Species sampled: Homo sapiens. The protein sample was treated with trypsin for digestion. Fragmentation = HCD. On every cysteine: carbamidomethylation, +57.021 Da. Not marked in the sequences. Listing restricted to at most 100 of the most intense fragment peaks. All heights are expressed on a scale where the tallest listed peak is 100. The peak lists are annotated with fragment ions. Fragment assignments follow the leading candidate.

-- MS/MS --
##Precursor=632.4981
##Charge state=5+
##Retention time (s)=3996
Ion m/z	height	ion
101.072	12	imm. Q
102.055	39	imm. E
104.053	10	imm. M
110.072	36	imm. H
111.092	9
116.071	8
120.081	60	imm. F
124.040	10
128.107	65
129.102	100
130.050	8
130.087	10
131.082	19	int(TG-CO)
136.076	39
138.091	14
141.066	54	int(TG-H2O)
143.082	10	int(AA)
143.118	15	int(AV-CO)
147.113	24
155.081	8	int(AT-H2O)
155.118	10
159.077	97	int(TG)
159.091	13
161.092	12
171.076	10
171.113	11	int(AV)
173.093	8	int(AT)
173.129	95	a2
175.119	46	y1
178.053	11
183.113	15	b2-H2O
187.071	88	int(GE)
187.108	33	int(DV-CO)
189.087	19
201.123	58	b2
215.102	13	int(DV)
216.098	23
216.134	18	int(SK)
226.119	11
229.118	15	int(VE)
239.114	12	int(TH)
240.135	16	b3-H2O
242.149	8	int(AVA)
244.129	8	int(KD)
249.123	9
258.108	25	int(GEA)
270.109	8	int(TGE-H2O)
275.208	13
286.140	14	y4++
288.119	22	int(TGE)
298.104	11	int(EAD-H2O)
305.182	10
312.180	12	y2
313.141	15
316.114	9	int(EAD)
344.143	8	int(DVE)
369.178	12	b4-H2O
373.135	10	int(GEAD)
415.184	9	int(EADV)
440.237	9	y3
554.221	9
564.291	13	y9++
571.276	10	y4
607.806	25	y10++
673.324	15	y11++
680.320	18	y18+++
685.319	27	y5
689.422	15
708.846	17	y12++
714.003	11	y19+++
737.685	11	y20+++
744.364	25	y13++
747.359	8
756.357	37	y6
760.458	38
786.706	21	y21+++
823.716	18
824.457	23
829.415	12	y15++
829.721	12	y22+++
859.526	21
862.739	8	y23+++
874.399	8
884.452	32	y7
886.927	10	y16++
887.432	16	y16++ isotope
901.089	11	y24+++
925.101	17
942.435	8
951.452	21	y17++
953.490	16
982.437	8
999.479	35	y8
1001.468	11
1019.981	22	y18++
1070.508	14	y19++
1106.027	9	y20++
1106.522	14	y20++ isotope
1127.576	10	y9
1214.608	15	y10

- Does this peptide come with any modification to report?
  No, there is none to report.

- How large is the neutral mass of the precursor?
  Result 3157.454 Da; calc: (m/z − 1.00728) × 5.

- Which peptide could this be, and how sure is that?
  VTGEADVEFATHEDAVAAMSKDKANMQHR
Chance of being right: 99%

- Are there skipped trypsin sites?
  2, after K21 and K23.

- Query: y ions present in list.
  y1, y2, y3, y4, y5, y6, y7, y8, y9, y10, y11, y12, y13, y15, y16, y17, y18, y19, y20, y21, y22, y23 and y24.

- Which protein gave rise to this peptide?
  Heterogeneous nuclear ribonucleoprotein H (HNRNPH1, P31943), residues 327 to 355.